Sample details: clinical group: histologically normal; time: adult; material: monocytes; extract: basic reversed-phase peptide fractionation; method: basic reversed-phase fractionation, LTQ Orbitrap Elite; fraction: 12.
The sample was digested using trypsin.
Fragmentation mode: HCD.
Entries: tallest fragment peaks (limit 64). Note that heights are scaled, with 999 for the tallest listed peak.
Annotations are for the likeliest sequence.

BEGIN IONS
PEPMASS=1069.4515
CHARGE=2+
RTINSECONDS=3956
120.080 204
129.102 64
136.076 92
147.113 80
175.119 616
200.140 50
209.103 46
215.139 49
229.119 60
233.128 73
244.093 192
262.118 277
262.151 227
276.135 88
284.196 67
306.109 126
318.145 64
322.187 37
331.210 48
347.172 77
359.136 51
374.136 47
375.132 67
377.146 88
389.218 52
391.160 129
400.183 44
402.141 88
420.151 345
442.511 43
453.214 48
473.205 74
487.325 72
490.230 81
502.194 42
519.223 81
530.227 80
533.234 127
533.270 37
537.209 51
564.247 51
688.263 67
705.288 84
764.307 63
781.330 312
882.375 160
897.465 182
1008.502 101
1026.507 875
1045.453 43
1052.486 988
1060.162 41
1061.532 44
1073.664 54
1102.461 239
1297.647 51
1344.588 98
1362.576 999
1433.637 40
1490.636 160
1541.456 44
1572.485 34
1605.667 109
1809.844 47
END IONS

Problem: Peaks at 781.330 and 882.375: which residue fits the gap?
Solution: The gap equals 101.045 and corresponds to threonine (T), which has a residue mass of 101.048.

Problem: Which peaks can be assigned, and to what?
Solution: 120.08 (imm(F)), 136.08 (imm(Y)), 175.12 (y(1)), 229.12 (LD internal), 244.09 (DGA internal), 262.12 (FN internal), 262.15 (y(2)), 306.11 (b(2)), 318.15 (PYG internal), 400.18 (NLDG internal), 402.14 (b(3)-H2O), 420.15 (b(3)), 490.23 (FNLD internal), 533.23 (b(4)), 537.21 (y(4)), 688.26 (b(6)-NH3), 705.29 (b(6)), 764.31 (y(6)-NH3), 781.33 (y(6)), 882.38 (y(7)), 1102.46 (y(9)), 1362.58 (y(11)), 1490.64 (y(13)), 1605.67 (y(14))

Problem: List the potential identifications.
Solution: (carb)-DFNLDGAPYGYTPFC(cam)DSR (confident)

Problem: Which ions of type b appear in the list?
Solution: b2, b3, b4 and b6.

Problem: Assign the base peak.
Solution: That peak, m/z 1362.576, is y(11): the last 11 residues (PYGYTPFCDSR), charge 1+.

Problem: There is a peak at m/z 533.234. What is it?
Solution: The ion observed at m/z 533.234 is b(4). It represents the first 4 residues (DFNL), charge 1+.

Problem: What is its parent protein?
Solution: UDP-glucose:glycoprotein glucosyltransferase 1 (UGGT1, Q9NYU2), residues 1372 to 1389.